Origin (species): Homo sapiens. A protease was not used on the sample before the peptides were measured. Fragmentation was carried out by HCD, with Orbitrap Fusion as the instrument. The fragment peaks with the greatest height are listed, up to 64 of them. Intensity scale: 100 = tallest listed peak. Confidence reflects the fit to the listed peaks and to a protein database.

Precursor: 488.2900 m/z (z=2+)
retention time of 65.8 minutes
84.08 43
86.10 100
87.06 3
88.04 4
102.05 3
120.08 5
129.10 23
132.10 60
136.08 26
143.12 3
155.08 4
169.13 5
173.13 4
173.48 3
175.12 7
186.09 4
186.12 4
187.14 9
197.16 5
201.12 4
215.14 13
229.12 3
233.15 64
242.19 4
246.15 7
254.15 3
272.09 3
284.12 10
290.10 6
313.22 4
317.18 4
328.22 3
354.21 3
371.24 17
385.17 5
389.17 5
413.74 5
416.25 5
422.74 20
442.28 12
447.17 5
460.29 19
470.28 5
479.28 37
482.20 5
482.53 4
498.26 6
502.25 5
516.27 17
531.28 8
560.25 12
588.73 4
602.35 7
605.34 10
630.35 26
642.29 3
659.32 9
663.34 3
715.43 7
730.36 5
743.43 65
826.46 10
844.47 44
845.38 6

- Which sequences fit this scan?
  KLSSDVLTL
Assignment confidence: very strong, 99%

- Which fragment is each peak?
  {"84.08": "imm(K-NH3)", "86.10": "imm(L/I)", "88.04": "imm(D)", "132.10": "y1+", "173.13": "internal LS-CO", "201.12": "internal LS", "215.14": "y2-H2O+", "233.15": "y2+", "242.19": "b2+", "272.09": "internal SSD-H2O", "290.10": "internal SSD", "328.22": "y3-H2O+", "389.17": "internal SSDV", "413.74": "b8-H2O++", "416.25": "b4+", "422.74": "b8++", "479.28": "precursor-H2O++", "531.28": "b5+", "602.35": "a6+", "630.35": "b6+", "715.43": "a7+", "743.43": "b7+", "826.46": "b8-H2O+", "844.47": "b8+"}
Likely co-fragmented peptide: KLAFPGETL [z=2] - b3+ 313.22, b4+ 460.29, y5+ 516.27, y6+ 663.34